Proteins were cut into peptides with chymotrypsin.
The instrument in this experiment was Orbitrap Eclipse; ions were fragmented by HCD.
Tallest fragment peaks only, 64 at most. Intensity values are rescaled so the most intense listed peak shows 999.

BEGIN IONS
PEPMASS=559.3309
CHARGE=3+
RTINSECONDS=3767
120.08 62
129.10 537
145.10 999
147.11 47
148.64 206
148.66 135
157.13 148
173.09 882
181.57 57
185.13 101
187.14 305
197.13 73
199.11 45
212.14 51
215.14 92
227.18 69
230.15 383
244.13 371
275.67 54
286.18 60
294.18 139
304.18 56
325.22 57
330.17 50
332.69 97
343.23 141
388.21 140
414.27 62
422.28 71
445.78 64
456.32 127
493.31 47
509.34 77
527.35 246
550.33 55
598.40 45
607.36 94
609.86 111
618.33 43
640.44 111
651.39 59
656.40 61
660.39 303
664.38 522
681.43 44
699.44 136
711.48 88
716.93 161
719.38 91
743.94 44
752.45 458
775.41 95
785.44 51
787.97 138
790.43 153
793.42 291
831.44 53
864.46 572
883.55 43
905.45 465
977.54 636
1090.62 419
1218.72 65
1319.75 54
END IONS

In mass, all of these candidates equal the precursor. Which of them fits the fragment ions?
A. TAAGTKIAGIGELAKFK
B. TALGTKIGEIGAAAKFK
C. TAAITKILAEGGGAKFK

Option C: TAAITKILAEGGGAKFK.

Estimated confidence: 99%
Fragment matches: 147.11 [y_1], 294.18 [y_2], 422.28 [y_3], 493.31 [y_4], 550.33 [y_5], 275.67 [y_5(2+)], 607.36 [y_6], 304.18 [y_6(2+)], 664.38 [y_7], 332.69 [y_7(2+)], 793.42 [y_8], 864.46 [y_9], 977.54 [y_10], 1090.62 [y_11], 1218.72 [y_12], 609.86 [y_12(2+)], 660.39 [y_13(2+)], 716.93 [y_14(2+)], 752.45 [y_15(2+)], 787.97 [y_16(2+)], 173.09 [b_2], 244.13 [b_3], 699.44 [b_7], 883.55 [b_9], 129.10 [y_1-H2O], 775.41 [y_8-H2O], 388.21 [y_8-H2O(2+)], 651.39 [y_13-H2O(2+)], 743.94 [y_15-NH3(2+)], 681.43 [b_7-H2O], 145.10 [a_2], 157.13 [int. AI-CO], 185.13 [int. AI], 187.14 [int. IT-CO], 197.13 [int. IT-H2O], 212.14 [int. TK-H2O], 215.14 [int. IT], 227.18 [int. IL], 230.15 [int. TK], 286.18 [int. AIT], 325.22 [int. ITK-H2O], 343.23 [int. ITK], 414.27 [int. AITK], 456.32 [int. ITKI], 120.08 [immonium F]